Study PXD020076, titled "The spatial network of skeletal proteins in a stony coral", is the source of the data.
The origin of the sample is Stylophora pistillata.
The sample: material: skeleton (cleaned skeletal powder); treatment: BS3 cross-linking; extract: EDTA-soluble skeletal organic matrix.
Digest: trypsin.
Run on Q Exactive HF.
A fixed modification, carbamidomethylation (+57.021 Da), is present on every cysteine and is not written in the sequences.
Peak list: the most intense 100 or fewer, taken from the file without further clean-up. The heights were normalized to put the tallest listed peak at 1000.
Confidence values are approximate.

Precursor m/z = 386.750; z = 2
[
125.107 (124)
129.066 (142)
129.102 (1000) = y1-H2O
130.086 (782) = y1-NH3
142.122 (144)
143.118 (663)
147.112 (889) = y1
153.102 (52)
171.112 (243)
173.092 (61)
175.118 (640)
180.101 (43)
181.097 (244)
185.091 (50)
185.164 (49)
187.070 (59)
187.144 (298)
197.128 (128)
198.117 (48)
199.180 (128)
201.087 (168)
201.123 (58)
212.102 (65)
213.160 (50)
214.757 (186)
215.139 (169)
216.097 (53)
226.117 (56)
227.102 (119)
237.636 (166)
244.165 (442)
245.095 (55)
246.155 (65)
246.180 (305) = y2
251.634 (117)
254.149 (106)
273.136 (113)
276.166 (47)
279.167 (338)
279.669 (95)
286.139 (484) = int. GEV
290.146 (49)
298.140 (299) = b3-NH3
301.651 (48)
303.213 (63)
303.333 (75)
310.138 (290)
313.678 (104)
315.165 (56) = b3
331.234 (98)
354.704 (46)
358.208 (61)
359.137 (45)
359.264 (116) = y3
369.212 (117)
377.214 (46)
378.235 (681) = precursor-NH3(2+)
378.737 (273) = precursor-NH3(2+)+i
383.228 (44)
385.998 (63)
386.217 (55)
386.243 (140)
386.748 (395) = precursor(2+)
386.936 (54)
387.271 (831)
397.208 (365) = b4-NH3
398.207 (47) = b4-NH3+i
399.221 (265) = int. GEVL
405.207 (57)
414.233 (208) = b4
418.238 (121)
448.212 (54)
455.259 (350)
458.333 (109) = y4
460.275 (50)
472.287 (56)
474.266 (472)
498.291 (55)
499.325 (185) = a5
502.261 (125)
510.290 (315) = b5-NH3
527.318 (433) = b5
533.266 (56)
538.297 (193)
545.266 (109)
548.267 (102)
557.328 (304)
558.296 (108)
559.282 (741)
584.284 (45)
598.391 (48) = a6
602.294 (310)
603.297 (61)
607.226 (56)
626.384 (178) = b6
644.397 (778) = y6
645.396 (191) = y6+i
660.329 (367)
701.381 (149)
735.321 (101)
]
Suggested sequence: KGEVLVK [confident, 99%]
Mods: none | Elemental formula: C35H65N9O10 | Monoisotopic mass: 771.4854 Da | Explained intensity: 41% | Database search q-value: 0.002 | Protein's organism: Stylophora pistillata | Order not fixed by the main ion series: G2-E3